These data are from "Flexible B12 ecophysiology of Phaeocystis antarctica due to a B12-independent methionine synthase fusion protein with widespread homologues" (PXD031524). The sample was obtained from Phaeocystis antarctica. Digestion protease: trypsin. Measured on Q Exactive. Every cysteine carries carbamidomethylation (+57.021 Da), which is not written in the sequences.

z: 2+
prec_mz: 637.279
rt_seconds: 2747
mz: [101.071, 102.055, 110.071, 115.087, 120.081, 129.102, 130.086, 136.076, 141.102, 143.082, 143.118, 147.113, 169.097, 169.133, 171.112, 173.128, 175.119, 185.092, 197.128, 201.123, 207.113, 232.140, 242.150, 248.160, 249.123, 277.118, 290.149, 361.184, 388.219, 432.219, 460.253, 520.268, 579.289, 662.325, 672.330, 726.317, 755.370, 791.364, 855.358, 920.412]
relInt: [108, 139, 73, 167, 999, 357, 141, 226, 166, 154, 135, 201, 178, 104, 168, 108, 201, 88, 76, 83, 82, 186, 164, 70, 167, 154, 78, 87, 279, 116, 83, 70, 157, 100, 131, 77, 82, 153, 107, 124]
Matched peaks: y1+ at 175.119, y2+ at 232.140, y3+ at 361.184, y4+ at 432.219, y5+ at 579.289, y6+ at 726.317, y7+ at 855.358, b2+ at 143.082, b3+ at 290.149, y6-CH4SO+ at 662.325, y7-CH4SO+ at 791.364, y8-CH4SO+ at 920.412, a2+ at 115.087, Imm-E at 102.055, Imm-F at 120.081
Proposed peptide: AAFEEM[Oxidation]FAEGR
How sure: secure
Modified residues: oxidation on M6
Molecular formula: C55H80N14O19S
Theoretical neutral mass: 1272.5445 Da
Matched intensity: 45%
Bonds covered: 9 of 10
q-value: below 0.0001
Taxon: Phaeocystis antarctica
Measured neutral mass: 1272.543 Da
Order not shown by the fragments: none